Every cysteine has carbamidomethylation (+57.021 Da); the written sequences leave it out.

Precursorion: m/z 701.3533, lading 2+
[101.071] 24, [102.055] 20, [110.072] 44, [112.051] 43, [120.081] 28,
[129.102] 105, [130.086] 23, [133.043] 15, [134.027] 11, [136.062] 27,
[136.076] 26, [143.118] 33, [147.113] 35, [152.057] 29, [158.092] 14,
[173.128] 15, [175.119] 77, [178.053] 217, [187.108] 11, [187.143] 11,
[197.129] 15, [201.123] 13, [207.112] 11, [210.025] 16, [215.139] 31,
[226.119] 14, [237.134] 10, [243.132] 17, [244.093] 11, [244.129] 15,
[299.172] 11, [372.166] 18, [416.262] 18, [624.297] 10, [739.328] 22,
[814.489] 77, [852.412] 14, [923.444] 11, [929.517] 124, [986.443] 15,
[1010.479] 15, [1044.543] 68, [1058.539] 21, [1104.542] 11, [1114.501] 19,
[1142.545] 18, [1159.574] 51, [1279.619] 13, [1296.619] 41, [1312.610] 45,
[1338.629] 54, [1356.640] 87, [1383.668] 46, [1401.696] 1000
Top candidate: LEDDDRLEQIR, probability 99%
Elemental formula: C57H96N18O23
Precursor error: +1.8 ppm
Bonds covered: 7 of 10
Protein: Tryptophan--tRNA ligase, cytoplasmic (Wars1, P32921)
Residues: 411-421
Organism: Mus musculus
Cleavage: one end was not made by the enzyme
Fragment annotation:
Q immonium: 101.071
E immonium: 102.055
y1-NH3: 158.092
y1: 175.119
a2: 215.139
b2: 243.132
y3: 416.262
y6: 814.489
y7: 929.517
b8: 986.443
y8: 1044.543
b9: 1114.501
y9-NH3: 1142.545
y9: 1159.574
precursor: 1401.696

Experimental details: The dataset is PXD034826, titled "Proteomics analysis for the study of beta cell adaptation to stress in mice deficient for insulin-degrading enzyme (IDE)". The sample was prepared from Mus musculus. Recorded for this sample: strain: NOD; material: pancreatic islets. Proteins were digested with trypsin. Run on timsTOF. These are deconvoluted peaks, so an ion of higher charge, the precursor included, can appear at its 1+ m/z.